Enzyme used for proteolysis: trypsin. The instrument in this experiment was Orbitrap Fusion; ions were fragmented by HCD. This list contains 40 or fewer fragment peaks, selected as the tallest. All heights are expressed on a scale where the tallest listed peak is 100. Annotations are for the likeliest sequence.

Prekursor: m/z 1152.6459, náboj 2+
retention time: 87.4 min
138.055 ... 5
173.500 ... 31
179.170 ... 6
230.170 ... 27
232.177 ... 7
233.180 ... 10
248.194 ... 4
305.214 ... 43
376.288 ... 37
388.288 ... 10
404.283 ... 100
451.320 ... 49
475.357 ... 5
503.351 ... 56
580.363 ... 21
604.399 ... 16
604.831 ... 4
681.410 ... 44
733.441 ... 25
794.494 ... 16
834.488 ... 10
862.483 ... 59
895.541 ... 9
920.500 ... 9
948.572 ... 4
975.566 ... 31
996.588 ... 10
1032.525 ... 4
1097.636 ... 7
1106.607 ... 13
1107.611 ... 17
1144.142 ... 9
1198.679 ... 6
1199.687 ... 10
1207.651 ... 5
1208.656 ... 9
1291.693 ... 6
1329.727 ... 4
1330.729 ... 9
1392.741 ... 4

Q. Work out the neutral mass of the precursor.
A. The value is 2303.277 Da, the product of (m/z − 1.00728) and 2.

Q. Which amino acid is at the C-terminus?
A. Lysine, symbol K.

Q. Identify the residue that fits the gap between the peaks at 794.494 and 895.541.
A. Here the gap is 101.047, a match for threonine (T) with its residue mass of 101.048.

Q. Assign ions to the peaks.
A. 305.214 is tag ion; 376.288 is a1; 404.283 is b1; 451.320 is y1; 475.357 is a2; 503.351 is b2; 580.363 is y2; 604.399 is b3; 681.410 is y3; 733.441 is b4; 794.494 is y4; 834.488 is a5; 862.483 is b5; 895.541 is y5; 975.566 is b6; 996.588 is y6; 1097.636 is y7; 1106.607 is b7; 1107.611 is b7 isotope; 1144.142 is precursor-NH3++; 1198.679 is y8; 1207.651 is b8; 1329.727 is y9

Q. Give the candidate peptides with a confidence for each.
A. [TMTpro]-VVTEEIMTTTTITEK[TMTpro]
Confidence: 99%

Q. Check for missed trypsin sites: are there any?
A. No site was missed.

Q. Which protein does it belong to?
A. Ankyrin-3 (Ank3, O70511), residues 825 to 839; it is shared, with other genes numbering 1.

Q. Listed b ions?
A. b1, b2, b3, b4, b5, b6, b7 and b8.

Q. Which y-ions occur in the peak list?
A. y1, y2, y3, y4, y5, y6, y7, y8 and y9.